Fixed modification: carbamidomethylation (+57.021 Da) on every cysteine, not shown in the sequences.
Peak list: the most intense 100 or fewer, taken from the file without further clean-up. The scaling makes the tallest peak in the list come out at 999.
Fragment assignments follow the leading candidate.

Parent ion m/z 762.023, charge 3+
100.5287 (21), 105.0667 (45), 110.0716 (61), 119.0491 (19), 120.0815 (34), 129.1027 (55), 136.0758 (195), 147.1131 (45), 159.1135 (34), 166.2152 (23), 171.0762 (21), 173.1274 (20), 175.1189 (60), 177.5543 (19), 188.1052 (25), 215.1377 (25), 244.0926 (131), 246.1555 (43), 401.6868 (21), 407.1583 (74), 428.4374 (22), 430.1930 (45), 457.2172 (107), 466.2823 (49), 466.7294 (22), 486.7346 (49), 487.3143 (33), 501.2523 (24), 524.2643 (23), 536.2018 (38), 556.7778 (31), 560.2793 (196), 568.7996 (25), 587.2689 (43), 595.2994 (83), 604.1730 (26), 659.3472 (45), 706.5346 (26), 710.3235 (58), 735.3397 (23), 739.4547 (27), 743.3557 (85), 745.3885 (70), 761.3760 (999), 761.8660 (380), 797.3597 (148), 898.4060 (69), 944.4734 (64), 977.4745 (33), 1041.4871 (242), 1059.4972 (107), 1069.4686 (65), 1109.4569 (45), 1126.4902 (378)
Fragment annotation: {"175.1189": "y1 +R", "524.2643": "y3 +YW", "595.2994": "y4 +A", "710.3235": "y5 +D", "797.3597": "y6 +S", "898.4060": "y7 +T", "1069.4686": "y9 +GN", "1126.4902": "y10 +G", "587.2689": "b6", "401.6868": "b8^2 +QS", "430.1930": "b9^2 +G", "486.7346": "b10^2 +I", "1059.4972": "b11 +S", "1109.4569": "y10-NH3", "1041.4871": "b11-H2O", "735.3397": "b16-H2O^2", "110.0716": "Imm-H", "136.0758": "Imm-Y"}
Suggested sequence: GAPSHHQSGISVGGNTSDAYWR (very high)
Modified residues: none
Formula: C97H142N32O33
Monoisotopic mass: 2283.0417 Da
Protein: Probable eukaryotic initiation factor 4A (Tb08.29O9.160, Q580H2)
Species: Trypanosoma brucei
Neutral mass: 2283.047 Da
Order not fixed by the main ion series: G1-H6, Q7-S8, G14-N15, Y20-W21

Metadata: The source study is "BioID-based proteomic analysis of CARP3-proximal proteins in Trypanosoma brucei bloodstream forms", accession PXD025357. The sample originates from Trypanosoma brucei. The sample: material: cells; time: bloodstream form. Protease for the digest: trypsin. Run on Q Exactive. Peaks come from MaxQuant's processed lists, in which most multiply charged fragments are given as 1+.